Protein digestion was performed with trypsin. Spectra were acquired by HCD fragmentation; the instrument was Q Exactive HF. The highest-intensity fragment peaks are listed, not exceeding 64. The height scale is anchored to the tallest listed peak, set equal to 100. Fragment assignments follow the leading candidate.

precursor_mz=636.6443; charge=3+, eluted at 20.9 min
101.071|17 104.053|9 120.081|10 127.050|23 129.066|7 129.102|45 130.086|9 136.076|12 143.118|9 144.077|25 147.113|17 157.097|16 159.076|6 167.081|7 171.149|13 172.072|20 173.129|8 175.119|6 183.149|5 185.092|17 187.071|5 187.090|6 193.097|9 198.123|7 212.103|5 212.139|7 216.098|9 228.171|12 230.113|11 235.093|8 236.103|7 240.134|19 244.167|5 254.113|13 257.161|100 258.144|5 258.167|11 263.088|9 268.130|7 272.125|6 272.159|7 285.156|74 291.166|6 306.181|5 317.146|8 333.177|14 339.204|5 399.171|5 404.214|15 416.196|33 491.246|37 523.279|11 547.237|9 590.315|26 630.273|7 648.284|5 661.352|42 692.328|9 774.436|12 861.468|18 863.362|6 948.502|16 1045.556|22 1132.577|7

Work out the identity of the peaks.
147.113 y1 +K, 333.177 y3 +GE, 404.214 y4 +A, 491.246 y5 +S, 590.315 y6 +V, 661.352 y7 +A, 774.436 y8 +L, 861.468 y9 +S, 948.502 y10 +S, 1045.556 y11 +P, 523.279 y11++, 1132.577 y12 +S, 172.072 b1 +[+57.0215]-N, 285.156 b2 +I, 416.196 b3 +M, 547.237 b4 +M, 648.284 b5 +T, 129.102 y1-H2O, 130.086 y1-NH3, 258.144 y2-H2O, 268.130 b2-NH3, 399.171 b3-NH3, 630.273 b5-H2O, 144.077 a1, 257.161 a2, 129.066 internal AG, 157.097 internal SP-CO, 159.076 internal SA, 167.081 internal SP-H2O, 185.092 internal SP, 187.071 internal GE, 212.103 internal TQ-H2O, 216.098 internal QS, 230.113 internal TQ, 235.093 internal MM-CO, 254.113 internal SPS-H2O, 263.088 internal MM, 272.125 internal SPS, 272.159 internal SLA, 317.146 internal TQS, 101.071 imm Q, 104.053 imm M

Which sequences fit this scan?
[+57.0215]-NIMMTQSPSSLAVSAGEK (confidence 85%)

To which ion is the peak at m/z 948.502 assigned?
m/z 948.502 represents y10, namely the last 10 residues (SSLAVSAGEK), charge 1+.

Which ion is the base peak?
The signal at m/z 257.161 corresponds to a2, namely the first 2 residues (NI), charge 1+, minus CO.

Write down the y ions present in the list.
y1, y3, y4, y5, y6, y7, y8, y9, y10, y11 and y12.